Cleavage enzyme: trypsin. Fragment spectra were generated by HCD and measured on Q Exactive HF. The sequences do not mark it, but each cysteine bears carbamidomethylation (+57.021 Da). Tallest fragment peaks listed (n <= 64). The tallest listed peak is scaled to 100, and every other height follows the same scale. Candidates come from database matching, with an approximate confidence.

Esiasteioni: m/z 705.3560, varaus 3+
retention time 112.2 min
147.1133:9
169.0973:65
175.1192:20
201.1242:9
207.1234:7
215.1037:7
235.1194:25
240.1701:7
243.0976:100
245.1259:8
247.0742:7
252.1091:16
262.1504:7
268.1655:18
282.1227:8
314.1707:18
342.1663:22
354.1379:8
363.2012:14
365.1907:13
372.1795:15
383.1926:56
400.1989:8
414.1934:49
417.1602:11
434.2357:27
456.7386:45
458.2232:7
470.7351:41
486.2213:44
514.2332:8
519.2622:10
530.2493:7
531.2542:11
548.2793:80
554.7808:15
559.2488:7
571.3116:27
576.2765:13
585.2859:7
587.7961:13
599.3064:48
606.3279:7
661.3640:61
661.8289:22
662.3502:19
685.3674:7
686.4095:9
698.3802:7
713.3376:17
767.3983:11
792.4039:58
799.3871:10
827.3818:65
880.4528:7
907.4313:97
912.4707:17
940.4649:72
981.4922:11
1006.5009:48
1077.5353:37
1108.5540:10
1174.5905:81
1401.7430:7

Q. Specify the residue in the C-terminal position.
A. Arginine, i.e. R.

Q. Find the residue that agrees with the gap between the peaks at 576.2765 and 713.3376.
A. It works out to 137.0611, which fits histidine (H) (residue mass 137.0589).

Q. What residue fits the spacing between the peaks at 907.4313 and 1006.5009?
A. The gap is 99.0696, which matches valine (V), residue mass 99.0684.

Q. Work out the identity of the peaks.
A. 175.12 y1 +R | 262.15 y2 +S | 363.20 y3 +T | 434.24 y4 +A | 548.28 y5 +N | 661.36 y6 +L | 792.40 y7 +M | 907.43 y8 +D | 1006.50 y9 +V | 1077.54 y10 +A | 1174.59 y11 +P | 587.80 y11^2 | 243.10 b2 +[Acetyl]-AE | 342.17 b3 +V | 576.28 b5 +PH | 713.34 b6 +H | 827.38 b7 +N | 414.19 b7^2 | 940.46 b8 +I | 470.74 b8^2 | 519.26 b9^2 +P | 1108.55 b10 +A | 554.78 b10^2 | 661.83 b12^2 +VD | 245.13 y2-NH3 | 531.25 y5-NH3 | 215.10 a2 | 314.17 a3 | 799.39 a7 | 912.47 a8 | 169.10 internal PA | 207.12 internal PH-CO | 235.12 internal PH | 247.07 internal DM | 252.11 internal HN | 268.17 internal PAV | 365.19 internal HNI | 372.18 internal PHH | 383.19 internal PAVD | 486.22 internal PHHN | 514.23 internal PAVDM | 599.31 internal PHHNI

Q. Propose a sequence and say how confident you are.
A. [Acetyl]-AEVPHHNIPAVDMLNATSR
Assignment confidence: near certain, 99%
Also possible: n/a

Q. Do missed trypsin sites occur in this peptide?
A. No site was missed.

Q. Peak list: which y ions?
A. y1, y2, y3, y4, y5, y6, y7, y8, y9, y10 and y11.